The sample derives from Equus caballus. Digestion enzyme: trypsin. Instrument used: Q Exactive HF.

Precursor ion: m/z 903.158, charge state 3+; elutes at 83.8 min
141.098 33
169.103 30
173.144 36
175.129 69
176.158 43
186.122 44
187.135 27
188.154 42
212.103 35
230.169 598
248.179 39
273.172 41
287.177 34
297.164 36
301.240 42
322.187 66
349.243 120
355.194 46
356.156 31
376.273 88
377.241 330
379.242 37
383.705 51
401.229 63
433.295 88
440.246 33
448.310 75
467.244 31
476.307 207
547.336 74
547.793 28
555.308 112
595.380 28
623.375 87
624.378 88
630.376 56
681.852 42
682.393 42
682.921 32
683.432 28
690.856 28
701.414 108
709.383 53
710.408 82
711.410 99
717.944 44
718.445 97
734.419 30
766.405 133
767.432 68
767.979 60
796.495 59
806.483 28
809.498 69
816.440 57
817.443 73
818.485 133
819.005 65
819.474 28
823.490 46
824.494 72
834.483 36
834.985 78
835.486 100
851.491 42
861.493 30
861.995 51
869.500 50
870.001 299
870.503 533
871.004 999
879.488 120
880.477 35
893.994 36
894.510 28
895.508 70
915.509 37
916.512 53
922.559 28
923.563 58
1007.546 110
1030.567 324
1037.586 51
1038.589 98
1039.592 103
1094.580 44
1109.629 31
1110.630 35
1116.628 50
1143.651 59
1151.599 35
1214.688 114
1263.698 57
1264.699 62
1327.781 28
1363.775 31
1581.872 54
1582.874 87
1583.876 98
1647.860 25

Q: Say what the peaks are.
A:
y2 322.187
y6 734.419
y9 1030.567
y10 1143.651
y11 1214.688
y12 1327.781
b5 555.308
b7 709.383
b8 766.405
b9 879.488
b10 1007.546
b11 1094.580
b12 1151.599
y8-18 915.509
a9 851.491
cleaved tag 230.169

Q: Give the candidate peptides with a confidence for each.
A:
* (tmt)-GGGPGPGGLQSGQTIALPAQGLIEFR: 99%

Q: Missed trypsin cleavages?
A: There are none.

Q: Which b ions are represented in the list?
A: b5, b7, b8, b9, b10, b11 and b12.